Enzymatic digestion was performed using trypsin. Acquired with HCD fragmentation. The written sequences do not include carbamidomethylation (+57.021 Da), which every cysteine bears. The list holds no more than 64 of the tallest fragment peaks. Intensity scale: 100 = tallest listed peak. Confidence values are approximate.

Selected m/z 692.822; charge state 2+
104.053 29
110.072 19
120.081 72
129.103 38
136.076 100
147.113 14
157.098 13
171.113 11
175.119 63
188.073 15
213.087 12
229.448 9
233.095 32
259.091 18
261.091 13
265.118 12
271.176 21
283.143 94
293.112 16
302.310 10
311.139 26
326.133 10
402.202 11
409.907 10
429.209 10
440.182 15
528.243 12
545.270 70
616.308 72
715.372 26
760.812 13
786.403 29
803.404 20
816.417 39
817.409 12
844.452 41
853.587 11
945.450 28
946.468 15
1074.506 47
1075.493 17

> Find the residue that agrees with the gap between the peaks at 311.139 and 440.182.
That is a gap of 129.043, so it matches glutamate (E) (residue mass 129.043).

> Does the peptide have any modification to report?
No, none to report.

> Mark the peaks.
y1 +R: 175.12
y5: 545.27
y6 +A: 616.31
y7 +V: 715.37
y8 +T: 816.42
y10 +EE: 1074.51
b2 +FY: 311.14
b3 +E: 440.18
y5-NH3: 528.24
a2: 283.14
VA internal: 171.11
EE internal: 259.09
YE-CO internal: 265.12
YE internal: 293.11
immonium F: 120.08
immonium Y: 136.08

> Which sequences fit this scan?
FYEETVAPGTDR - 99%